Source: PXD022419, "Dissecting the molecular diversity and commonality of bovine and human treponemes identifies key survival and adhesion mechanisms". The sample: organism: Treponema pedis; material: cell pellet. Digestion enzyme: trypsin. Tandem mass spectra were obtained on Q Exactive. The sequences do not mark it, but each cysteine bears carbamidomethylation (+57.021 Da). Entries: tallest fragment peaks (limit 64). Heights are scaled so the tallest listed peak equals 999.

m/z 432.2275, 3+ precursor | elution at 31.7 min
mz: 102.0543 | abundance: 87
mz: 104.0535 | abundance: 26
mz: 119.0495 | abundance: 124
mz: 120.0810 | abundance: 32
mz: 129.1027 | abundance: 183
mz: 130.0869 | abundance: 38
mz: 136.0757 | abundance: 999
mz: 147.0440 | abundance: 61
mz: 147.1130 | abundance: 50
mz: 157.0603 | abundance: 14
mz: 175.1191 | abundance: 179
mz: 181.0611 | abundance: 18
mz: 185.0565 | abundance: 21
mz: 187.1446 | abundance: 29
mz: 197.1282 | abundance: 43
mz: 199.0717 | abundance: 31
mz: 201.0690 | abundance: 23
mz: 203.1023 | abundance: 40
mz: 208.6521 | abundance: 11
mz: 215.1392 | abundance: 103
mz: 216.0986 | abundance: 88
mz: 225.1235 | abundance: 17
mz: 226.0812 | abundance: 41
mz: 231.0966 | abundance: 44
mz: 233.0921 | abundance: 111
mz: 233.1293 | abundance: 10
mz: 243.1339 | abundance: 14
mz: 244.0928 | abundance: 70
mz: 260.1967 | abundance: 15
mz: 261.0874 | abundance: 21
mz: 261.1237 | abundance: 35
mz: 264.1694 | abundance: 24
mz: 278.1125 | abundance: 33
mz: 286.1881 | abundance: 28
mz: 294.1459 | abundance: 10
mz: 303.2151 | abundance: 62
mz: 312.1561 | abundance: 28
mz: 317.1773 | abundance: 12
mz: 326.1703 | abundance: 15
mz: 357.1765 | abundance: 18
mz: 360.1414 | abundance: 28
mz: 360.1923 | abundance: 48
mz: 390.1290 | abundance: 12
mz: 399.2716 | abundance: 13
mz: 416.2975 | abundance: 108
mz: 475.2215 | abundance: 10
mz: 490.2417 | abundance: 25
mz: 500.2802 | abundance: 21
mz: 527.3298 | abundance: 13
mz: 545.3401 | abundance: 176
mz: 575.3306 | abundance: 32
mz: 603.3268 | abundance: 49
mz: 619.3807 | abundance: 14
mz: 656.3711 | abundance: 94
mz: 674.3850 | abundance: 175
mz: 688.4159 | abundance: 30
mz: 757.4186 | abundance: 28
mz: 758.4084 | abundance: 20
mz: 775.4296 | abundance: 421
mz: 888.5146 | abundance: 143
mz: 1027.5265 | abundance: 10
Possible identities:
* YNELTEELKR, 0.99
PTMs: none
Calculated mass: 1293.6565 Da
Precursor error: +3.2 ppm
Matched intensity: 75%
Cleavages seen: 8 of 9
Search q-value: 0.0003
Measured neutral mass: 1293.661 Da
Peak labels:
* 136.0757 = Y immonium
* 775.4296 = y(6)
* 175.1191 = y(1)
* 545.3401 = y(4)
* 674.3850 = y(5)
* 888.5146 = y(7)
* 416.2975 = y(3)
* 215.1392 = int. LT
* 656.3711 = y(5)-H2O
* 216.0986 = int. NE-CO
* 102.0543 = E immonium
* 244.0928 = int. NE
* 303.2151 = y(2)
* 231.0966 = int. TE
* 197.1282 = int. LT-H2O
* 226.0812 = int. NE-H2O
* 203.1023 = int. TE-CO
* 278.1125 = b(2)
* 187.1446 = int. LT-CO
* 360.1414 = int. TEE
* 757.4186 = y(6)-H2O
* 286.1881 = y(2)-NH3
* 264.1694 = y(4)-H2O++
* 261.0874 = b(2)-NH3
* 500.2802 = y(8)-H2O++
* 758.4084 = y(6)-NH3
* 357.1765 = int. NEL
* 225.1235 = int. EL-H2O
* 243.1339 = int. EL
* 399.2716 = y(3)-NH3
* 527.3298 = y(4)-H2O
* 390.1290 = b(3)-NH3
* 208.6521 = y(3)++